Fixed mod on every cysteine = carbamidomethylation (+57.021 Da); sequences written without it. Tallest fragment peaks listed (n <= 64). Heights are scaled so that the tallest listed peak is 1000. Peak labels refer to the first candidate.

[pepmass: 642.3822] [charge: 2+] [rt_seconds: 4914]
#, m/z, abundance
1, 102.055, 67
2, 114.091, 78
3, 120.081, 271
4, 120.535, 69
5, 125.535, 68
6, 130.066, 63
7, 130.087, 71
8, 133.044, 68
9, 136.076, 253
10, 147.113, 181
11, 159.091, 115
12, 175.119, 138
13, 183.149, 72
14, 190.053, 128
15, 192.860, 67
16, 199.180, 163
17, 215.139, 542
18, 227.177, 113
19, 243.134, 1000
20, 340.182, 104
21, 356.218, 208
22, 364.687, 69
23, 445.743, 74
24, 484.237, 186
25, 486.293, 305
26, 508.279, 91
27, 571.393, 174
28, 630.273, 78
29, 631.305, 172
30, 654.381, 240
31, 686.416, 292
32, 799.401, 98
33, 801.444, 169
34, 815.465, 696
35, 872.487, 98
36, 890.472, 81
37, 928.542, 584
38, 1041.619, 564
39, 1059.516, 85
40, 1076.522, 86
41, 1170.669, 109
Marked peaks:
m/z 175.119: y1
m/z 571.393: y5
m/z 686.416: y6
m/z 815.465: y7
m/z 928.542: y8
m/z 1041.619: y9
m/z 1170.669: y10
m/z 243.134: b2
m/z 356.218: b3
m/z 215.139: a2
m/z 199.180: internal-LL-CO
m/z 227.177: internal-LL
m/z 102.055: E immonium
Sequences that fit:
1. IELLEDALVLR	high
Modified residues: none; Theoretical neutral mass: 1282.7497 Da; Explained intensity: 57%; Cleavages seen: 7 of 10; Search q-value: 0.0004; Taxon: Mus musculus; Neutral mass: 1282.750 Da

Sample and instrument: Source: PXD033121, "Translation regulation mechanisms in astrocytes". The sample analysed here came from Mus musculus. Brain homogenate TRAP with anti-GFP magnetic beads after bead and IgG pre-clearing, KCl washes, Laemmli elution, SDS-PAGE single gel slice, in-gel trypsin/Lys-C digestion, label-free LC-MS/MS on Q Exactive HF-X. Proteins were subjected to digestion with trypsin. The peptide ions were fragmented by HCD.